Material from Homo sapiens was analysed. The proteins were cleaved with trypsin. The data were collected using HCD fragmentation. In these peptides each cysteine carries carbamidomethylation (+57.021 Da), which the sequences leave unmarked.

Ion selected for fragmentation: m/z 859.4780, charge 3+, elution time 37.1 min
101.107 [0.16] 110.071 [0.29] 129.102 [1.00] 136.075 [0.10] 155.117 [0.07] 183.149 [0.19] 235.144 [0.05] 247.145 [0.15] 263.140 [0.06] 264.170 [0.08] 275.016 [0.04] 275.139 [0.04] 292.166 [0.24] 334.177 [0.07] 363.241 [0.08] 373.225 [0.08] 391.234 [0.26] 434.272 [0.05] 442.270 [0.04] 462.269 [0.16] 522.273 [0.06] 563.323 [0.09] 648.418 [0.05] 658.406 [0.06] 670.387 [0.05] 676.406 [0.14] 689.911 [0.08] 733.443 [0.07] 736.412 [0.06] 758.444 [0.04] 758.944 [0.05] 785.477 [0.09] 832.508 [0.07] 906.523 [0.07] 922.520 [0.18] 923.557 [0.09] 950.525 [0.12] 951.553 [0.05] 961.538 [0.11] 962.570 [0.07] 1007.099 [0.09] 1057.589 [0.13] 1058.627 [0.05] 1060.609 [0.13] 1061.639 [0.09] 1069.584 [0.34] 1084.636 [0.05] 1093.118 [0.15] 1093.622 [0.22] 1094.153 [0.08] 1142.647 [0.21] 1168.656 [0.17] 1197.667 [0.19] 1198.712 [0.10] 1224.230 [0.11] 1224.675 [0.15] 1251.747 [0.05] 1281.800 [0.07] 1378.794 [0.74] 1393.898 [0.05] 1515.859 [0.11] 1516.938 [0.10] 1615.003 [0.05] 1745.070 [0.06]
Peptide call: KYVATLGVEVHPLVFHTNRGPIK via the M+1 peak - fairly high, 90%
Protein: GTP-binding nuclear protein Ran (RAN, P62826)
Stretches of unproven order: K1-Y2, G7-V8, P12-L13, T17-K23
Peak annotations:
101.107 [0.16][a1] 110.071 [0.29][imm(H)] 129.102 [1.00][y1-H2O] 136.075 [0.10][imm(Y)] 155.117 [0.07][none] 183.149 [0.19][none] 235.144 [0.05][int YV-CO] 247.145 [0.15][int VF] 263.140 [0.06][int YV] 264.170 [0.08][a2] 275.016 [0.04][none] 275.139 [0.04][b2-NH3] 292.166 [0.24][b2] 334.177 [0.07][int YVA] 363.241 [0.08][a3] 373.225 [0.08][b3-H2O] 391.234 [0.26][b3] 434.272 [0.05][none] 442.270 [0.04][none] 462.269 [0.16][b4] 522.273 [0.06][none] 563.323 [0.09][b5] 648.418 [0.05][none] 658.406 [0.06][none] 670.387 [0.05][none] 676.406 [0.14][b6] 689.911 [0.08][y12(2+)] 733.443 [0.07][none] 736.412 [0.06][none] 758.444 [0.04][y13(2+)] 758.944 [0.05][y13(2+)+i] 785.477 [0.09][y7] 832.508 [0.07][b8] 906.523 [0.07][none] 922.520 [0.18][y8] 923.557 [0.09][none] 950.525 [0.12][y17(2+)] 951.553 [0.05][none] 961.538 [0.11][b9] 962.570 [0.07][none] 1007.099 [0.09][none] 1057.589 [0.13][y19(2+)] 1058.627 [0.05][none] 1060.609 [0.13][b10] 1061.639 [0.09][none] 1069.584 [0.34][y9] 1084.636 [0.05][none] 1093.118 [0.15][y20(2+)] 1093.622 [0.22][y20(2+)+i] 1094.153 [0.08][none] 1142.647 [0.21][y21(2+)] 1168.656 [0.17][y10] 1197.667 [0.19][b11] 1198.712 [0.10][none] 1224.230 [0.11][none] 1224.675 [0.15][none] 1251.747 [0.05][none] 1281.800 [0.07][none] 1378.794 [0.74][y12] 1393.898 [0.05][none] 1515.859 [0.11][y13] 1516.938 [0.10][none] 1615.003 [0.05][none] 1745.070 [0.06][none]